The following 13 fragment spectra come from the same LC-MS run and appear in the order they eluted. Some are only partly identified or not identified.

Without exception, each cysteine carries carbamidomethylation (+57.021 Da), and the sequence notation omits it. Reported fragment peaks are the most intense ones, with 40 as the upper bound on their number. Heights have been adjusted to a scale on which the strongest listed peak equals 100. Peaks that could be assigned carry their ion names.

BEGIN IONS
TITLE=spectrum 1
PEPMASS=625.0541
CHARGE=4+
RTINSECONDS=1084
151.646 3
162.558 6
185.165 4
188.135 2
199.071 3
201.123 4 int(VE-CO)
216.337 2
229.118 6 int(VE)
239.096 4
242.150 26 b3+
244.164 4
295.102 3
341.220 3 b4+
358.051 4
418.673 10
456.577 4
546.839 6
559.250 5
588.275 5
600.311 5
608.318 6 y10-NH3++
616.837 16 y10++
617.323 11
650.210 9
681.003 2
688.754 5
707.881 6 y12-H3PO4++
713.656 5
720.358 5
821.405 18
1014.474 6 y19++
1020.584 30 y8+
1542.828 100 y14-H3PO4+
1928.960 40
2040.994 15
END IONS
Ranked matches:
#1 AGIVEGGGSEGAVT[+79.9663]PDHRRPQAQK, high
Error: +0.1 ppm

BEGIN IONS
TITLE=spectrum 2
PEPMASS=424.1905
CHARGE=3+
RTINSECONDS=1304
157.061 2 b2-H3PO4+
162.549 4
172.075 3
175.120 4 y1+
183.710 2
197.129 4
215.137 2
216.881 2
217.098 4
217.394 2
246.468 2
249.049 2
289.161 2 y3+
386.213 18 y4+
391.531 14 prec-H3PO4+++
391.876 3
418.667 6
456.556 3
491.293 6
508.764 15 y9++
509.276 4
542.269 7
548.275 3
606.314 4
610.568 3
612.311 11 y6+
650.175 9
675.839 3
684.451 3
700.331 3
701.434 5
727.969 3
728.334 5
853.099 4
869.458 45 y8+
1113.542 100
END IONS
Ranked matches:
#1 S[+79.9663]SFTRPEPGGR, low
#2 SS[+79.9663]FTRPEPGGR, low
The doubt is over which residue is modified.

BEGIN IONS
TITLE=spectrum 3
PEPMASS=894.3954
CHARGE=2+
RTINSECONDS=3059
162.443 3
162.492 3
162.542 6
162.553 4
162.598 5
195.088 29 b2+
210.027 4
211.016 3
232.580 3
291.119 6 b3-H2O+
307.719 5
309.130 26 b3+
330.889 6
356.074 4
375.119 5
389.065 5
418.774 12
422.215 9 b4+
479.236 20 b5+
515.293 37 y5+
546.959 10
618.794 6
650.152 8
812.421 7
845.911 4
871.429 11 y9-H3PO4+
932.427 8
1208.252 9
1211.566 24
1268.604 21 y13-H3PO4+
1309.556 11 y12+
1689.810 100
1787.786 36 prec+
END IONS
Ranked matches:
#1 GHNLGPGWTEGS[+79.9663]PTAAR, moderate
#2 GHNLGPGWT[+79.9663]EGSPTAAR, very low
The doubt is over which residue is modified.

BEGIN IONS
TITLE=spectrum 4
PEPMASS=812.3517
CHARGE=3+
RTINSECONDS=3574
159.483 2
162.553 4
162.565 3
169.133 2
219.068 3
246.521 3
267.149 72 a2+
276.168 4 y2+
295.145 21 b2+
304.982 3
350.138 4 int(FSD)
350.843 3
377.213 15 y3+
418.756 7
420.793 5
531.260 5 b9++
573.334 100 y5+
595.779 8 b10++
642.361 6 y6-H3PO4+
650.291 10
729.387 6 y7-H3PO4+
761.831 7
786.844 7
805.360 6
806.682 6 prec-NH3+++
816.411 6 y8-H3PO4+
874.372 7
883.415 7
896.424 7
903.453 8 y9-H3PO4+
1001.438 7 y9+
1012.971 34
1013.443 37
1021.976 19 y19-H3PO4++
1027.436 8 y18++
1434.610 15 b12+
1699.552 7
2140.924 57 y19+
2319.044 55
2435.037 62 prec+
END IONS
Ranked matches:
#1 FFSDALKDHEDESSSS[+79.9663]PVTTR, high
Error: +0.3 ppm

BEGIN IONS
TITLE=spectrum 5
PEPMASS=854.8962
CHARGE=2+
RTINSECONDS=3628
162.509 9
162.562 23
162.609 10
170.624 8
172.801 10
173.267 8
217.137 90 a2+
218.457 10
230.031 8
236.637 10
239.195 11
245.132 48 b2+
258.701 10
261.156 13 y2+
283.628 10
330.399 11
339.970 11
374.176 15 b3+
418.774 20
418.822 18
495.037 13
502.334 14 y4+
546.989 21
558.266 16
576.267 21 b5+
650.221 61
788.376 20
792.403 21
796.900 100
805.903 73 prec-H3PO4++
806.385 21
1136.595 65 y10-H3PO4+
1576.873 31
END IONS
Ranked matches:
#1 MLETTFTS[+79.9663]SEKLNK, very low
#2 MLETTFT[+79.9663]SSEKLNK, very low
#3 MLETTFTSS[+79.9663]EKLNK, very low
The doubt is over which residue is modified.

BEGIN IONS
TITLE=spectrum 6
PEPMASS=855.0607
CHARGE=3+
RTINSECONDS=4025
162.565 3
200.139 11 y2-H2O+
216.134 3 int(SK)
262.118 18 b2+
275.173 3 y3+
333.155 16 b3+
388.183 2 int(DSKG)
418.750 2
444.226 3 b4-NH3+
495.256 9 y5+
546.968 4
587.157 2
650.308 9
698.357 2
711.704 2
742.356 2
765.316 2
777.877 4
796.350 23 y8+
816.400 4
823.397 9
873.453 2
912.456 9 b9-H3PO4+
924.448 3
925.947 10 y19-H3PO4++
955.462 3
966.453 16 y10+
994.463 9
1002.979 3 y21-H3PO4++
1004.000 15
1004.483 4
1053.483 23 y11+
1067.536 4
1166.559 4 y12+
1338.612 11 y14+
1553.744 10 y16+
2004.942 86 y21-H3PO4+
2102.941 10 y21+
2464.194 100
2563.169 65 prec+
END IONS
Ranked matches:
#1 FNAKPGS[+79.9663]LDSKGDISGIGEDGYGAK, very high
Error: -1.4 ppm; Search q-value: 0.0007

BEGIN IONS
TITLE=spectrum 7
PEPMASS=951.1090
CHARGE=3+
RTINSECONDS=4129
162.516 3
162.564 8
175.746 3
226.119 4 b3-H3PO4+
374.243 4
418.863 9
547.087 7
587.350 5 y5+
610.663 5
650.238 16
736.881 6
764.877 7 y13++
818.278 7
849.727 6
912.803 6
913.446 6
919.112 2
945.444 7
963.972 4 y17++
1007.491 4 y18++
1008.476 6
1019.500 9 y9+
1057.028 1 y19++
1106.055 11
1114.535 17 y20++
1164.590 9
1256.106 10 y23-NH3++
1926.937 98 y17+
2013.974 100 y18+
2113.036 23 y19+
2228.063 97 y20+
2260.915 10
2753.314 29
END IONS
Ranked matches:
#1 AT[+79.9663]ANSVDVSPVTTHRTDDSTEGILER, low
#2 ATANS[+79.9663]VDVSPVTTHRTDDSTEGILER, very low
The doubt is over which residue is modified.

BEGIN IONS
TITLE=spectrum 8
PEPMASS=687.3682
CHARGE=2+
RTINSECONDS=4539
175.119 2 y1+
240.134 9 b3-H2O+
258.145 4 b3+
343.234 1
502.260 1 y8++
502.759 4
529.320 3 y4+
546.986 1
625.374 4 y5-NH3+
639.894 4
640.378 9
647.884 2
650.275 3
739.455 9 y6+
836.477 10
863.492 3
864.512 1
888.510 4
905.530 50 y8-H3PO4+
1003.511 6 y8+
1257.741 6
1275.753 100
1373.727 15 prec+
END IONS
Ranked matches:
#1 GSLIPS[+79.9663]PLPTRR, high
Error: -0.7 ppm; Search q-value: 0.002

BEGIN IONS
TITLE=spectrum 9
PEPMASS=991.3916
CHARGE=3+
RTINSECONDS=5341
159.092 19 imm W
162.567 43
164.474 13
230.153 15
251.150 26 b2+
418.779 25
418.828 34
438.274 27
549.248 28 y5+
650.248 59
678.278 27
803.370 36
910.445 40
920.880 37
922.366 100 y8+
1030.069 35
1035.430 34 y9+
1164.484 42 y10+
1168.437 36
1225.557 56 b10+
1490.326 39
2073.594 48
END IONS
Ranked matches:
#1 LHKTEDGEWEWS[+79.9663]DDELDEESEEGK, high
Error: -0.9 ppm; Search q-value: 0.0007

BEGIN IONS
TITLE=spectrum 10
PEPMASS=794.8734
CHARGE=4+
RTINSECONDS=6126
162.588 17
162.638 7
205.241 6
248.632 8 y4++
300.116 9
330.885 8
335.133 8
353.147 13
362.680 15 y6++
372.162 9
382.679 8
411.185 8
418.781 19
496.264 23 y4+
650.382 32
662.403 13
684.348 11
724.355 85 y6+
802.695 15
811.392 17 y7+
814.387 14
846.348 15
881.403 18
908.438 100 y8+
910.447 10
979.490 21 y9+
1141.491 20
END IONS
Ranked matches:
#1 EAS[+79.9663]TLEDETRFILGKNPSEAPSPMPSHR, very low
#2 EASTLEDETRFILGKNPS[+79.9663]EAPSPMPSHR, very low
#3 EAST[+79.9663]LEDETRFILGKNPSEAPSPMPSHR, very low
#4 EASTLEDET[+79.9663]RFILGKNPSEAPSPMPSHR, very low
The doubt is over which residue is modified.

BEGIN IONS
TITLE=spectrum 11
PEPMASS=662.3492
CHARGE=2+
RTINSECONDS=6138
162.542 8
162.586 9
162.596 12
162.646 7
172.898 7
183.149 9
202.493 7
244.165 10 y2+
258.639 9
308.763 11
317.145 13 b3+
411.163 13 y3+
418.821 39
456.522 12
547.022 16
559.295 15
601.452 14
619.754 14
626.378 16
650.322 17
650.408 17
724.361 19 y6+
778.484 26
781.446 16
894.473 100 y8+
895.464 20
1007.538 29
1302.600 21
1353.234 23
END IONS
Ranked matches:
#1 TSQIGILLSS[+79.9663]PK, moderate
#2 TSQIGILLS[+79.9663]SPK, very low
The doubt is over which residue is modified.

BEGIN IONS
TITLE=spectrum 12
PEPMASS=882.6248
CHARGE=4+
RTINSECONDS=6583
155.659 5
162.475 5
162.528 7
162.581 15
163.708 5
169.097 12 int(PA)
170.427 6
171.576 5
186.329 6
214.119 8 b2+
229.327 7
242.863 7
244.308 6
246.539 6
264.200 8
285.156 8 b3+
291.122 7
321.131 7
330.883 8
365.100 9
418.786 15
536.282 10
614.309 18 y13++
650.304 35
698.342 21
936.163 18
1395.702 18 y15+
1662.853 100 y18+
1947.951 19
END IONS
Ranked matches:
#1 NVAWS[+79.9663]SSGQSS[+79.9663]CPDLEPAVPAPASTTAGGSSVHR, very low
#2 NVAWSS[+79.9663]SGQSS[+79.9663]CPDLEPAVPAPASTTAGGSSVHR, very low
#3 NVAWSSSGQS[+79.9663]S[+79.9663]CPDLEPAVPAPASTTAGGSSVHR, very low
#4 NVAWSSS[+79.9663]GQSS[+79.9663]CPDLEPAVPAPASTTAGGSSVHR, very low
The doubt is over which residue is modified.

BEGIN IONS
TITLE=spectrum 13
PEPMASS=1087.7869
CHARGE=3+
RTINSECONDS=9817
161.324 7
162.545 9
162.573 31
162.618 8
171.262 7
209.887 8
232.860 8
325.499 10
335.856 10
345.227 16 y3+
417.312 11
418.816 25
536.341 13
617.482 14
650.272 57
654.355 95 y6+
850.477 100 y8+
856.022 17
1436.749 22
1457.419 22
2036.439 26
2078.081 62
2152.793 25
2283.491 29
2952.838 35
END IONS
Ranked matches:
#1 SYET[+79.9663]PPPS[+79.9663]PCAFMDPAFNNQPVPPDAVR, very low
#2 S[+79.9663]YETPPPS[+79.9663]PCAFMDPAFNNQPVPPDAVR, very low
#3 S[+79.9663]YET[+79.9663]PPPSPCAFMDPAFNNQPVPPDAVR, very low
The doubt is over which residue is modified.

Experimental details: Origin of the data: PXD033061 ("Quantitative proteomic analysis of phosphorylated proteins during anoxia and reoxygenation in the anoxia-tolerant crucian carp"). The biological material was derived from Carassius carassius. The sample: material: brain; extract: phosphopeptides (TiO2 enrichment). The peptides result from digestion with trypsin. Spectrometer: Q Exactive.